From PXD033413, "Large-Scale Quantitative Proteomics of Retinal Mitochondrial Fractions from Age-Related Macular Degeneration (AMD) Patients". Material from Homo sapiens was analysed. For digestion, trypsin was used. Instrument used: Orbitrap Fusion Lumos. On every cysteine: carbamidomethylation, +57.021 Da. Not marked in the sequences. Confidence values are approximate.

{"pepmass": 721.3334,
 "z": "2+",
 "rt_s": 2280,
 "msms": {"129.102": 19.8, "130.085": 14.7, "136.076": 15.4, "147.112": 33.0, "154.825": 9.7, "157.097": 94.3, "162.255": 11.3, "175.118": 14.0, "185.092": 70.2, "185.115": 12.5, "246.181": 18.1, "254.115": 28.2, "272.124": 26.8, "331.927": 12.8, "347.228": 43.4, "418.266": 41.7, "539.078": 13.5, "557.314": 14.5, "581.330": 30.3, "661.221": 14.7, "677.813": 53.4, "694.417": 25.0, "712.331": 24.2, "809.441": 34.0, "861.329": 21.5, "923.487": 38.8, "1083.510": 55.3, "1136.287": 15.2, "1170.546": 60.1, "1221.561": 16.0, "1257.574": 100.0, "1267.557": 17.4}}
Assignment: SPSSCNDLYATVK - 99%
Mods: only the fixed ones | Mass error: -2.3 ppm | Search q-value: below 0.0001 | Taxon: Homo sapiens
Matched peaks:
mz,ion
129.102,y1-H2O+
130.085,y1-NH3+
136.076,immonium Y
147.112,y1+
157.097,a2+
185.092,b2+
246.181,y2+
254.115,b3-H2O+
272.124,b3+
347.228,y3+
418.266,y4+
581.330,y5+
661.221,PSSCND internal
677.813,y12++
694.417,y6+
712.331,precursor-H2O++
809.441,y7+
861.329,b8+
923.487,y8+
1083.510,y9+
1170.546,y10+
1257.574,y11+